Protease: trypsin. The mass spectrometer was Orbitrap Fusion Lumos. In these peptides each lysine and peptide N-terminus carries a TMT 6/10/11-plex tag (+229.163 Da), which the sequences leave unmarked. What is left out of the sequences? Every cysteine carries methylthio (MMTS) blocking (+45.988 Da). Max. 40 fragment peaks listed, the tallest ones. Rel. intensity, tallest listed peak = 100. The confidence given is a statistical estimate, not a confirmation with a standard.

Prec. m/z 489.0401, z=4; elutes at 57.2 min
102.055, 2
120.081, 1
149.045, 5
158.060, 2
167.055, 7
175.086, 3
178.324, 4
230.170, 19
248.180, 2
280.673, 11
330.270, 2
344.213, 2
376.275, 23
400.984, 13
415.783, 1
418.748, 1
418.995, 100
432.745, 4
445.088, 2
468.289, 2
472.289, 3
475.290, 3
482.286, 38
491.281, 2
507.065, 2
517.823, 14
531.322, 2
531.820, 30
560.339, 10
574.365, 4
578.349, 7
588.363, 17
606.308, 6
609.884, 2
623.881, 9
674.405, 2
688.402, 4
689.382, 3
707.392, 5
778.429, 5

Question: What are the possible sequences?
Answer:
  NFDKVLAEW[Oxidation]K	0.90

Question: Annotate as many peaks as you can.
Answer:
ion	m/z
y1	376.275
y2	578.349
y3	707.392
y4	778.429
b1	344.213
b2	491.281
b3	606.308
b4²⁺	482.286
b5²⁺	531.820
b6²⁺	588.363
b7²⁺	623.881
b8²⁺	688.402
y2-H2O	560.339
y3-H2O	689.382
E immonium	102.055
F immonium	120.081
whole tag	230.170

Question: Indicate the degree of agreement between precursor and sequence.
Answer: Taking 489.0408 as the calculated m/z, the error equals -1.4 ppm.